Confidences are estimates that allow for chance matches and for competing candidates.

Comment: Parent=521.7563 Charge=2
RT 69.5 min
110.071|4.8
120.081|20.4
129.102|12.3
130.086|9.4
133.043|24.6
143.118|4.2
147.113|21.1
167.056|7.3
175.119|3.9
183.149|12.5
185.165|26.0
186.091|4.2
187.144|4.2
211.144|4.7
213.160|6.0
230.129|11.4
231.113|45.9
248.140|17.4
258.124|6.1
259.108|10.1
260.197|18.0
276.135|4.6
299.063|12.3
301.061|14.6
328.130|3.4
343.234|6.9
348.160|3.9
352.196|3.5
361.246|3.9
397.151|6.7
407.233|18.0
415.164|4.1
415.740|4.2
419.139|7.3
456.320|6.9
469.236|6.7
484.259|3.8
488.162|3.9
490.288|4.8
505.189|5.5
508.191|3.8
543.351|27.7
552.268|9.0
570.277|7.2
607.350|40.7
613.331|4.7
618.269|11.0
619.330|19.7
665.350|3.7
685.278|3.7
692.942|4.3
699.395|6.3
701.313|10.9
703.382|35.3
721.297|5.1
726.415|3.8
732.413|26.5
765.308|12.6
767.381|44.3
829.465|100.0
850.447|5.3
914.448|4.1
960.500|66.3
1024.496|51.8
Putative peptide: QFC[Carbamidomethyl]SLM[Oxidation]LK
Probability correct: 99%
Chemical formula: C45H75N11O13S2 | Monoisotopic mass: 1041.4987 Da | Share of listed intensity explained: 42% | Bond coverage: 6 of 7 | Observed mass: 1041.498 Da | Order taken from the database: S4-L5
Peak annotations: Imm-F 120.081 | y(1)-H2O 129.102 | y(1)-NH3 130.086 | Imm-C(cam) 133.043 | y(1) 147.113 | a(2) 248.140 | b(2)-H2O 258.124 | b(2)-NH3 259.108 | y(2) 260.197 | b(2) 276.135 | y(3)-CH4SO 343.234 | internal SLM[Oxidation] 348.160 | y(3) 407.233 | b(3)-NH3 419.139 | y(4)-CH4SO 456.320 | b(4)-H2O 505.189 | internal C[Carbamidomethyl]SLM[Oxidation] 508.191 | y(5)-CH4SO 543.351 | y(5) 607.350 | b(5)-H2O 618.269 | y(6)-CH4SO 703.382 | b(6)-H2O 765.308 | y(6) 767.381 | y(7)-CH4SO 850.447 | y(7) 914.448
Probably co-isolated: LVPLEETIK (2+), giving b(2) 213.160 | y(3) 361.246 | y(4) 490.288 | y(5) 619.330 | y(6) 732.413 | y(7) 829.465

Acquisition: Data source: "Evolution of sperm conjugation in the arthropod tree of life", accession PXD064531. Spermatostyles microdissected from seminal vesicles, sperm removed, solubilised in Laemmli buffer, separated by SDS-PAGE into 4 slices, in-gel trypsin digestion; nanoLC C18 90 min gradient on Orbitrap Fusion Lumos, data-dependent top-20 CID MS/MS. Experimental condition: organism: Cuerna striata; material: spermatostyles (pooled from several males); extract: SDS-PAGE gel slice, in-gel tryptic digest; fraction: gel slice 3. Peptides were produced with trypsin as the protease. Spectra were acquired on Orbitrap Fusion Lumos.